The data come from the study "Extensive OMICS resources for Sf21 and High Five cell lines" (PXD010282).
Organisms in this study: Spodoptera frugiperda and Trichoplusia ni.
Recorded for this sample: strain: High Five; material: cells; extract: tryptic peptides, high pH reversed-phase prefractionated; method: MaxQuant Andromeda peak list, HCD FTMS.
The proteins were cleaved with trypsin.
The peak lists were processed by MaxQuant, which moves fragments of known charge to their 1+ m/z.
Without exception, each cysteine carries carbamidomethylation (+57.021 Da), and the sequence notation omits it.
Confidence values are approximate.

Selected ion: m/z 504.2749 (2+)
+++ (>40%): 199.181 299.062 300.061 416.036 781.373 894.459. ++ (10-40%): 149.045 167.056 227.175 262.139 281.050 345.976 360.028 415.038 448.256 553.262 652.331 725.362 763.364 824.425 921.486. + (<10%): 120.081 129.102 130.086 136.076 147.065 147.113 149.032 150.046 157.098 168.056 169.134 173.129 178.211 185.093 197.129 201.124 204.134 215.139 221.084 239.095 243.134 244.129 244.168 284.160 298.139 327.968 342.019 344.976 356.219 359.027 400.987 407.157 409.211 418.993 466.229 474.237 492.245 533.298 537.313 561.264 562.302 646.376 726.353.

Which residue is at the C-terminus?
That is lysine (K).

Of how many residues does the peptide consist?
Number of residues: 9.

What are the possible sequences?
1. ILEVSGFDK (prob. 99%)

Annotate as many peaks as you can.
781.37 is y7; 199.18 is a2; 894.46 is y8; 553.26 is y5; 652.33 is y6; 763.36 is y7-H2O; 227.18 is b2; 262.14 is y2; 466.23 is y4; 407.16 is int. SGFD; 356.22 is b3; 147.11 is y1; 243.13 is int. LE; 409.21 is y3; 120.08 is Imm-F; 129.10 is y1-H2O; 215.14 is int. LE-CO; 130.09 is y1-NH3; 244.13 is y2-H2O